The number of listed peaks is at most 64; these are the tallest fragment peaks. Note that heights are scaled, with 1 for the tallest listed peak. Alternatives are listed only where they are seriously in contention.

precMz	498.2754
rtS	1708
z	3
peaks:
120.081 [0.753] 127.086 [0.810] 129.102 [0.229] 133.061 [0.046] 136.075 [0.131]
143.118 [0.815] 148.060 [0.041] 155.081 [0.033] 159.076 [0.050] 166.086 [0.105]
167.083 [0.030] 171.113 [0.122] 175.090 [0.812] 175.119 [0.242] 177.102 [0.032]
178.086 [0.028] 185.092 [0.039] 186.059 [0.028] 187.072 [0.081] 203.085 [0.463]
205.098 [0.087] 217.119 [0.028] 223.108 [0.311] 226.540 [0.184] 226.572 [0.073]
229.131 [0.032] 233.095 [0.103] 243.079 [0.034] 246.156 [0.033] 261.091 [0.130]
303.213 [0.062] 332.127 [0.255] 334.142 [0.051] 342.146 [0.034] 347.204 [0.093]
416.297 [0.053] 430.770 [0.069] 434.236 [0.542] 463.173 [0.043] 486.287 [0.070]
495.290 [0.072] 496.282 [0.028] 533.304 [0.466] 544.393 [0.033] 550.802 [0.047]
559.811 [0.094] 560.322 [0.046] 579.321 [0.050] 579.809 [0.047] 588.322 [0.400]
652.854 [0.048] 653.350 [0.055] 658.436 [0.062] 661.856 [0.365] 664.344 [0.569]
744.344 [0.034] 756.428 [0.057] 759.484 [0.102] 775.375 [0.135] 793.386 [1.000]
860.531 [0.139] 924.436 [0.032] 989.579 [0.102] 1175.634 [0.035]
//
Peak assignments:
- 175.119: y1 +R
- 303.213: y2 +K
- 416.297: y3 +I
- 544.393: y4 +K
- 658.436: y5 +N
- 759.484: y6 +T
- 860.531: y7 +T
- 430.770: y7^2
- 989.579: y8 +E
- 495.290: y8^2
- 559.811: y9^2 +E
- 1175.634: y10 +G
- 588.322: y10^2
- 661.856: y11^2 +F
- 171.113: b2 +GI
- 486.287: y8-H2O^2
- 550.802: y9-H2O^2
- 579.321: y10-H2O^2
- 579.809: y10-NH3^2
- 652.854: y11-H2O^2
- 143.118: a2
- 334.142: internal-FGE
- 120.081: immonium F
- 653.350: y11-H2O^2 iso1
Proposed sequence: GIFGEETTNKIKR
Match confidence: 0.99
Elemental formula: C65H109N19O21
Theoretical neutral mass: 1491.8045 Da
Mass error: -0.1 ppm
Intensity explained: 35%
Residues the ladder does not order: G1-I2
Further peaks fit a co-eluting peptide: AMEMVSTAR [z=2] - b2 203.085, y2 246.156, b3 332.127, y3 347.204, y4 434.236, y5 533.304, y6 664.344, y7 793.386

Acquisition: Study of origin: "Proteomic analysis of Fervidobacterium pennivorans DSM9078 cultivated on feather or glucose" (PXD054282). Taxonomy: Fervidobacterium pennivorans DSM 9078. Sample details: strain: DSM 9078; genome: CP003260. The peptides result from digestion with trypsin. MS instrument: Orbitrap Exploris 480.